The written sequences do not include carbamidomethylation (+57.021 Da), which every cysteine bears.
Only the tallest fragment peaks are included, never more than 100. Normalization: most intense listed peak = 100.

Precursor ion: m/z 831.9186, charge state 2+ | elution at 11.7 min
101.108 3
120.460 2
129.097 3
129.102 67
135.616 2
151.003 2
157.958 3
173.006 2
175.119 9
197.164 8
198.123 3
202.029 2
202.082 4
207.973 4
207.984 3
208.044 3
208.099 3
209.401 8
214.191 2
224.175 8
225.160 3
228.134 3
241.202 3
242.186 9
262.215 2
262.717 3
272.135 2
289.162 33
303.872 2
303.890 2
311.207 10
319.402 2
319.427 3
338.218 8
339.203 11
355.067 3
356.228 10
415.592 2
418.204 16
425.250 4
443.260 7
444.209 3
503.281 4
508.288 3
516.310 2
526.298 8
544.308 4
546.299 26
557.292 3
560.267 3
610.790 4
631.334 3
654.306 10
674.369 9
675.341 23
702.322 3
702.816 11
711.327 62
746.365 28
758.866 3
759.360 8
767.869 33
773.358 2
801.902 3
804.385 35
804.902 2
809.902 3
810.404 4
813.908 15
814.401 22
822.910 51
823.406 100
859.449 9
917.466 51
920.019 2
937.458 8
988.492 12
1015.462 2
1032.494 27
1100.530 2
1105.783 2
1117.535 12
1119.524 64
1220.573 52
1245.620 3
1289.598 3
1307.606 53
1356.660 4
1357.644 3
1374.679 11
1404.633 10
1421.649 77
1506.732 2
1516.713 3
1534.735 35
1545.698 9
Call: KLNSTSDIEEKENR 0.99
Modifications: none
Theoretical neutral mass: 1661.8220 Da
Precursor mass error: +0.4 ppm
Bonds covered: 13 of 13
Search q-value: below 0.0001
Source protein: Protein phosphatase 1 regulatory subunit 12B (PPP1R12B, O60237)
Ions assigned:
| m/z | ion |
|---|---|
| 101.108 | a1 |
| 175.119 | y1 |
| 202.082 | int NS |
| 214.191 | a2 |
| 224.175 | b2-H2O |
| 225.160 | b2-NH3 |
| 228.134 | int LN |
| 242.186 | b2 |
| 272.135 | y2-NH3 |
| 289.162 | y2 |
| 338.218 | b3-H2O |
| 339.203 | b3-NH3 |
| 356.228 | b3 |
| 418.204 | y3 |
| 425.250 | b4-H2O |
| 443.260 | b4 |
| 516.310 | a5 |
| 526.298 | b5-H2O |
| 544.308 | b5 |
| 546.299 | y4 |
| 560.267 | y9++ |
| 610.790 | y10++ |
| 631.334 | b6 |
| 654.306 | y11++ |
| 675.341 | y5 |
| 702.322 | y12-H2O++ |
| 702.816 | y12-NH3++ |
| 711.327 | y12++ |
| 746.365 | b7 |
| 758.866 | y13-H2O++ |
| 759.360 | y13-NH3++ |
| 767.869 | y13++ |
| 804.385 | y6 |
| 822.910 | precursor-H2O++ |
| 823.406 | precursor-NH3++ |
| 859.449 | b8 |
| 917.466 | y7 |
| 988.492 | b9 |
| 1015.462 | y8-NH3 |
| 1032.494 | y8 |
| 1117.535 | b10 |
| 1119.524 | y9 |
| 1220.573 | y10 |
| 1245.620 | b11 |
| 1289.598 | y11-H2O |
| 1307.606 | y11 |
| 1356.660 | b12-H2O |
| 1357.644 | b12-NH3 |
| 1374.679 | b12 |
| 1404.633 | y12-NH3 |
| 1421.649 | y12 |
| 1516.713 | y13-H2O |
| 1534.735 | y13 |

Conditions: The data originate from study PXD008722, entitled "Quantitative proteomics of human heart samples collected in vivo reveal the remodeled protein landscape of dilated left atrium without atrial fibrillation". Organism(s): Homo sapiens. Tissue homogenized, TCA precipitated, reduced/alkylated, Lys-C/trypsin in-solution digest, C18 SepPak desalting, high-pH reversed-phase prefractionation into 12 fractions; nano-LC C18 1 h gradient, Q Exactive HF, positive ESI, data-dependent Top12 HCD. Conditions of this sample: material: right atrium biopsy; clinical group: mitral valve regurgitation; fraction: 5. Proteolysis was carried out with trypsin. These are HCD spectra.